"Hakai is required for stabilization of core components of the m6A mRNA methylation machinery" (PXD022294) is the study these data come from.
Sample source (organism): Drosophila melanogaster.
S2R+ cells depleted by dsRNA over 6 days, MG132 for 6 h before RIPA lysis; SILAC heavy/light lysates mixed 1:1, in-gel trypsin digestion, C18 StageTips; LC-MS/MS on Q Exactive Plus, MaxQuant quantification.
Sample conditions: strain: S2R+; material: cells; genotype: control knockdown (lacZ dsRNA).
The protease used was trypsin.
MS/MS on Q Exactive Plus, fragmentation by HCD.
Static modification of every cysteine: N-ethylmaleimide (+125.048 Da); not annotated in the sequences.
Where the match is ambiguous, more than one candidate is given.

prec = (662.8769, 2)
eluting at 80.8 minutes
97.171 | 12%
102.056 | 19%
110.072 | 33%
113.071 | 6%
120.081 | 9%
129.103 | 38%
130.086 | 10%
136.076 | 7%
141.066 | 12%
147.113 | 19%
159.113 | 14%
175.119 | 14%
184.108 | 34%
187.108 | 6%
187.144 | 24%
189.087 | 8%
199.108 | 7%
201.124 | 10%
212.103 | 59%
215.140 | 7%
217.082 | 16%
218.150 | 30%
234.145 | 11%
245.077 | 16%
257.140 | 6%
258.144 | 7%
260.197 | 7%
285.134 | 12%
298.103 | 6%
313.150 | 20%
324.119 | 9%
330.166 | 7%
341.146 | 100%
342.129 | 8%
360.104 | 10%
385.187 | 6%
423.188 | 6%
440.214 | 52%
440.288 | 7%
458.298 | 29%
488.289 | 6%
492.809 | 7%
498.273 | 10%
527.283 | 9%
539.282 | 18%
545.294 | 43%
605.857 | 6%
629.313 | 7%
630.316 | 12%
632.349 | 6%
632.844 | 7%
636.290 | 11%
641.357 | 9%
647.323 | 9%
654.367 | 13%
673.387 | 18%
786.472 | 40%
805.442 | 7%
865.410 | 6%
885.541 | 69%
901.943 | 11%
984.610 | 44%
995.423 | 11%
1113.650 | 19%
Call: [+26.0157]-NAEVVLKPTEAK - likely, 80%
Observed mass: 1323.739 Da
Peak annotations:
m/z 102.056: imm E
m/z 113.071: a1
m/z 129.103: y1-18
m/z 130.086: y1-17
m/z 141.066: b1
m/z 147.113: y1
m/z 184.108: a2
m/z 199.108: int PT
m/z 201.124: y2-17
m/z 212.103: b2
m/z 218.150: y2
m/z 313.150: a3
m/z 324.119: b3-17
m/z 330.166: y3-17
m/z 341.146: b3
m/z 423.188: b4-17
m/z 440.214: b4
m/z 440.288: int LKPT
m/z 492.809: y9^2
m/z 527.283: y5-18
m/z 539.282: b5
m/z 545.294: y5
m/z 654.367: precursor-17^2
m/z 673.387: y6
m/z 786.472: y7
m/z 885.541: y8
m/z 984.610: y9
m/z 1113.650: y10